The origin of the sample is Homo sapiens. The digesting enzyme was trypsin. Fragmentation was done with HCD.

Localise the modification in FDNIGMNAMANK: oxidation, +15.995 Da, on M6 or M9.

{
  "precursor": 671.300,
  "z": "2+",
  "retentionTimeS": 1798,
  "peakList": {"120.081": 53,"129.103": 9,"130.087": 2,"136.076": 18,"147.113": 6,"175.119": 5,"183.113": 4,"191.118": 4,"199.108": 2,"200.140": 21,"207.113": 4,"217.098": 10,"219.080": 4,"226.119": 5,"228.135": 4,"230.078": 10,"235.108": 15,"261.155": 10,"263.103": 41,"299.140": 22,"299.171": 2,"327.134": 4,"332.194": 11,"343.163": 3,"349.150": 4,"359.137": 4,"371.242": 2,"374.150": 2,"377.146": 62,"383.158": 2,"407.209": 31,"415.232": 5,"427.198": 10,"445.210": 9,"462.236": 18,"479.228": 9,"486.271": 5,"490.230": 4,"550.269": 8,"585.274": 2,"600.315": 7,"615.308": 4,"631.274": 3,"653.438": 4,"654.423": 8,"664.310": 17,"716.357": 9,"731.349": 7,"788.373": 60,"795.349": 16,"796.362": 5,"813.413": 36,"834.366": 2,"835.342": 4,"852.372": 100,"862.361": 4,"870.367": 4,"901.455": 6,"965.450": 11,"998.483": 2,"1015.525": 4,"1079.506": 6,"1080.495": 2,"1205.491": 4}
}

Fits M9, not M6: y4 at 479.228, y5 at 550.269 and y6 at 664.310. Position of the modification: M9. Written out: FDNIGMNAM[Oxidation]ANK.

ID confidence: almost certain
Marked peaks:
- 852.372: y8
- 377.146: b3
- 788.373: y8-CH4SO
- 120.081: Imm-F
- 263.103: b2
- 200.140: int NI-CO
- 462.236: a4
- 664.310: y6
- 795.349: y7
- 235.108: a2
- 965.450: y9
- 332.194: y3
- 230.078: int DN
- 261.155: y2
- 129.103: y1-H2O
- 479.228: y4
- 550.269: y5
- 600.315: y6-CH4SO
- 731.349: y7-CH4SO
- 1079.506: y10
- 901.455: y9-CH4SO
- 147.113: y1
- 486.271: y5-CH4SO
- 415.232: y4-CH4SO
- 835.342: y8-NH3
- 228.135: int NI
- 359.137: b3-H2O
- 349.150: a3
- 219.080: int AM[Oxidation]
- 490.230: b4
- 343.163: int DNI
- 130.087: y1-NH3
- 374.150: int GMNA